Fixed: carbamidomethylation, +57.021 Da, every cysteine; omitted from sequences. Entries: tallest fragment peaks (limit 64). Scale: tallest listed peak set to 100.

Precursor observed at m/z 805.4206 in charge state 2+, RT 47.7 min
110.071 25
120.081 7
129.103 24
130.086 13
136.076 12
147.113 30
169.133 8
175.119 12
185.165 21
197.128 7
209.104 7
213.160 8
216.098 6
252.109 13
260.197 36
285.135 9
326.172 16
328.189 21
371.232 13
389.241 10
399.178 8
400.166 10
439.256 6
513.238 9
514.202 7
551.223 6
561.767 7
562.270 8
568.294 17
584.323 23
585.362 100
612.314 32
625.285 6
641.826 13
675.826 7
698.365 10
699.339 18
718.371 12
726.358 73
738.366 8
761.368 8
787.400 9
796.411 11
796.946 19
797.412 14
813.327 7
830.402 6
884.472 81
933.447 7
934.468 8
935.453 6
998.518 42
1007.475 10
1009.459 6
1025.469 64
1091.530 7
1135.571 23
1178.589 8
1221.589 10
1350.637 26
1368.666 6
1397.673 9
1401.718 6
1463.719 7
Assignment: VIDFHNPSDPVEIK
ID confidence: highly likely
PTMs: none | Calculated monoisotopic mass: 1608.8148 Da | Mass error: +7.4 ppm | Share of listed intensity explained: 82% | Backbone bonds with an ion: 10 of 13 | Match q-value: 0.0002 | Protein: Peptidyl-prolyl cis-trans isomerase FKBP10 (Fkbp10, Q61576) | Protein's organism: Mus musculus
Peak identities: imm(H) 110.071 | imm(F) 120.081 | y1-H2O 129.103 | y1-NH3 130.086 | y1 147.113 | int PV-CO 169.133 | a2 185.165 | int PV 197.128 | b2 213.160 | int HN 252.109 | y2 260.197 | int FH 285.135 | int PVE 326.172 | b3 328.189 | y3-H2O 371.232 | y3 389.241 | int FHN 399.178 | int PVEI 439.256 | b9++ 513.238 | int DFHN 514.202 | b10++ 561.767 | b10++ iso1 562.270 | y10++ 568.294 | a5 584.323 | y5 585.362 | b5 612.314 | int PSDPVE 625.285 | y11++ 641.826 | b12++ 675.826 | a6 698.365 | y12++ 699.339 | b6 726.358 | precursor-H2O++ 796.411 | y8 884.472 | y9 998.518 | b9 1025.469 | y10 1135.571 | b11 1221.589 | b12 1350.637 | y12 1397.673 | b13 1463.719

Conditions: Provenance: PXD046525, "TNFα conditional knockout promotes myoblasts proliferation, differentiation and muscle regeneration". Source organism: Mus musculus. Experimental condition: material: primary myoblasts; genotype: floxed control (Tnf flox); time: 2 days differentiation; extract: cytoplasmic protein fraction. The sample was digested using trypsin. Spectra were acquired by HCD fragmentation; the instrument was Orbitrap Exploris 480.